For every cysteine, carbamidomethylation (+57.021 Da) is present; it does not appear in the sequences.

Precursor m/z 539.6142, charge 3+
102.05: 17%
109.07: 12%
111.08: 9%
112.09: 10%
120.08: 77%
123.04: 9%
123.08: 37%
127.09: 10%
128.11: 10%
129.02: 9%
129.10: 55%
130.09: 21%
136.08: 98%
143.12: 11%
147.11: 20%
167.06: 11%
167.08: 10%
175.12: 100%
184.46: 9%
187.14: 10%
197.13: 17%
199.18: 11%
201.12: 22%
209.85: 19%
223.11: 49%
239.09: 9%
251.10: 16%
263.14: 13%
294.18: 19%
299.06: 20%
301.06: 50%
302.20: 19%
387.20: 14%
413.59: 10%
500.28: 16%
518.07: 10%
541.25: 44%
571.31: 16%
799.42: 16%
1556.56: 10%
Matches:
* SYLAPNTADLALPDR 0.90
Modifications: none | Elemental formula: C71H113N19O24 | Precursor error: +0.1 ppm | Cleavages seen: 6 of 14 | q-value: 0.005 | Protein match: SAP domain-containing protein (PHATRDRAFT_43037, B7FQE7)
Assignments: {"y1": 175.12, "y3": 387.20, "y4": 500.28, "y5": 571.31, "y7": 799.42, "b2": 251.10, "a2": 223.11, "immonium R-NH3": 112.09, "immonium Y": 136.08}

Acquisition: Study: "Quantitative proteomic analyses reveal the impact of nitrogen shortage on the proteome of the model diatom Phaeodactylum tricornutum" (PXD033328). The specimen is from Phaeodactylum tricornutum. 20 µg protein stacked in NuPAGE gel, in-gel trypsin digestion, tip-based strong cation exchange into 4 fractions, C18 desalting; nanoLC (Reprosil C18, 140 min gradient) on Q Exactive HF, data-dependent MS/MS. The sample: strain: Pt1 CCMP2561; material: cells; time: 7 days. The digestion used trypsin. Peptides were fragmented with HCD and the spectra were recorded on Q Exactive HF.